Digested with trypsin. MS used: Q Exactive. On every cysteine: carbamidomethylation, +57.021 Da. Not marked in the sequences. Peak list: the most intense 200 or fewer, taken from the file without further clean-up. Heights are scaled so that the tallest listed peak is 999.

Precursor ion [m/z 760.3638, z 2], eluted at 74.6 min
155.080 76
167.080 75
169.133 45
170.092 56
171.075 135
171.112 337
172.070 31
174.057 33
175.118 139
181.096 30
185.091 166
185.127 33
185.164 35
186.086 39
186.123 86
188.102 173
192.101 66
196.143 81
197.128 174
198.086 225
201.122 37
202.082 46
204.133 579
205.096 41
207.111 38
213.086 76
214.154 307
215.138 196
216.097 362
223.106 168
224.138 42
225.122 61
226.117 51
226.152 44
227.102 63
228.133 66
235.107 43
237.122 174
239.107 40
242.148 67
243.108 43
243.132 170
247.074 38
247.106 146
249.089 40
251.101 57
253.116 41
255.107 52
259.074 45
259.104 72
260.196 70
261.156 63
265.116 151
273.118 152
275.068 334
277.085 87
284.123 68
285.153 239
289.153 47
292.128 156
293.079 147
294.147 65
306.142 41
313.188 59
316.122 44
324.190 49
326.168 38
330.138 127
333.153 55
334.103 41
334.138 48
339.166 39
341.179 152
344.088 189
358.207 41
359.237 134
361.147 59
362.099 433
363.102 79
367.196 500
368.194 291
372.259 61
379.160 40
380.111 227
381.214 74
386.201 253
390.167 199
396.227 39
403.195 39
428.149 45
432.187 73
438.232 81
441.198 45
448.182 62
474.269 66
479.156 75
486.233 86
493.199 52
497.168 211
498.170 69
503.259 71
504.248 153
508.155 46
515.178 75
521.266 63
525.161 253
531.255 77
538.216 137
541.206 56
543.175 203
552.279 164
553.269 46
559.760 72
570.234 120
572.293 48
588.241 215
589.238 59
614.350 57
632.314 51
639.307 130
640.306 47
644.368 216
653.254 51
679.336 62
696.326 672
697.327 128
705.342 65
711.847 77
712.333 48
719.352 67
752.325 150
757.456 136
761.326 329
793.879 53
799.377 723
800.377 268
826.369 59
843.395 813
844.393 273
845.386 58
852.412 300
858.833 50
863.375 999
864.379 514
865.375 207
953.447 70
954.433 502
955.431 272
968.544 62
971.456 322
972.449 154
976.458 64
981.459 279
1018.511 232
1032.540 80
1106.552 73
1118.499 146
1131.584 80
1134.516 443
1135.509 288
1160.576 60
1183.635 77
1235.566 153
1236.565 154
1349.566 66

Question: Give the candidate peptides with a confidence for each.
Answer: GLNTYQFGSNAYGK (prob. 99%)

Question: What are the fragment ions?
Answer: 171.112 b(2), 186.123 y(2)-H2O, 204.133 y(2), 255.107 int SNA-H2O, 259.104 int GSN, 273.118 int SNA, 285.153 b(3), 292.128 int FGS, 330.138 int GSNA, 333.153 int QFG, 358.207 a(4), 361.147 int NTY-H2O, 367.196 y(3), 368.194 b(4)-H2O, 379.160 int NTY, 386.201 b(4), 438.232 y(4), 486.233 y(9)^2, 531.255 b(5)-H2O, 552.279 y(5), 639.307 y(6), 640.306 y(6)+i, 696.326 y(7), 697.327 y(7)+i, 826.369 y(8)-NH3, 843.395 y(8), 844.393 y(8)+i, 953.447 y(9)-H2O, 954.433 y(9)-NH3, 955.431 y(9)-NH3+i, 971.456 y(9), 1134.516 y(10), 1235.566 y(11), 1236.565 y(11)+i

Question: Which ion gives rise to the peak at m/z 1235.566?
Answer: m/z 1235.566 is assigned as y(11), that is, the last 11 residues (TYQFGSNAYGK), charge 1+.

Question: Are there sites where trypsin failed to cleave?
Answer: No missed sites.

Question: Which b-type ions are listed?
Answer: b2, b3 and b4.

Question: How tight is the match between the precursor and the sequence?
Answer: Since the calculated m/z is 760.3624, the error works out to +1.8 ppm.